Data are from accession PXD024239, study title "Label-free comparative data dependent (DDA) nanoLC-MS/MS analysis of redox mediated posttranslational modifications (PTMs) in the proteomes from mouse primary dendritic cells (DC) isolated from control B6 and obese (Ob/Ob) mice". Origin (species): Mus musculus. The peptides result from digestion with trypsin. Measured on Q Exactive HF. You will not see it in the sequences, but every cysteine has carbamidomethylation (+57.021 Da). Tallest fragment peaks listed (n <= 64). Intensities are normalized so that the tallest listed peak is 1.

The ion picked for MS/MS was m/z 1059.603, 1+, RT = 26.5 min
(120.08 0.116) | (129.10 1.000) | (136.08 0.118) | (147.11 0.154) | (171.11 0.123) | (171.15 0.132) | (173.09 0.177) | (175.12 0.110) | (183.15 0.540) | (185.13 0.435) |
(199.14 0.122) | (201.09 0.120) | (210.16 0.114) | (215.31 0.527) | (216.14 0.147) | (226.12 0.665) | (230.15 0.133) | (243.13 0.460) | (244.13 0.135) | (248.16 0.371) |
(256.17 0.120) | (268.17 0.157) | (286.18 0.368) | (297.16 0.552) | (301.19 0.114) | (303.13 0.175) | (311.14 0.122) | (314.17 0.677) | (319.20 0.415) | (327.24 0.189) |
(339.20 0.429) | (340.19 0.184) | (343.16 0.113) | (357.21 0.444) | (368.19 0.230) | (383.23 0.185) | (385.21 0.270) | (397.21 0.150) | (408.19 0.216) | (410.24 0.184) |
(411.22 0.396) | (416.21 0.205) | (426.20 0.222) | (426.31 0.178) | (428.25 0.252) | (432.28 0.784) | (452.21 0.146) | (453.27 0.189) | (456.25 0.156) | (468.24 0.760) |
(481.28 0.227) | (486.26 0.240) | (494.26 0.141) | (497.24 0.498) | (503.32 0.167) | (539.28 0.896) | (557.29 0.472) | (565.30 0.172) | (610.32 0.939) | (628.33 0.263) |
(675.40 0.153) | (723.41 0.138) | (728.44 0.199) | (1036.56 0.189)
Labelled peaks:
| m/z | ion |
|---|---|
| 129.10 | y1-H2O+ |
| 147.11 | y1+ |
| 226.12 | internal AAT-H2O |
| 230.15 | y2-H2O+ |
| 243.13 | b2+ |
| 244.13 | internal AAT |
| 248.16 | y2+ |
| 256.17 | internal ALA |
| 286.18 | a3+ |
| 301.19 | y3-H2O+ |
| 314.17 | b3+ |
| 319.20 | y3+ |
| 343.16 | internal EAAA |
| 357.21 | a4+ |
| 385.21 | b4+ |
| 428.25 | a5+ |
| 432.28 | y4+ |
| 456.25 | b5+ |
| 503.32 | y5+ |
| 539.28 | b6-H2O+ |
| 557.29 | b6+ |
| 610.32 | b7-H2O+ |
| 628.33 | b7+ |
| 675.40 | y7+ |
| 723.41 | b8-H2O+ |
| 728.44 | y8-H2O+ |
ID: LEAAATALATK (secure, 99%)
Calculated mass: 1058.5972 Da
Bonds covered: 9 of 10
Protein match: Large ribosomal subunit protein uL4 (Rpl4, Q9D8E6)
Species: Mus musculus
Measured neutral mass: 1058.596 Da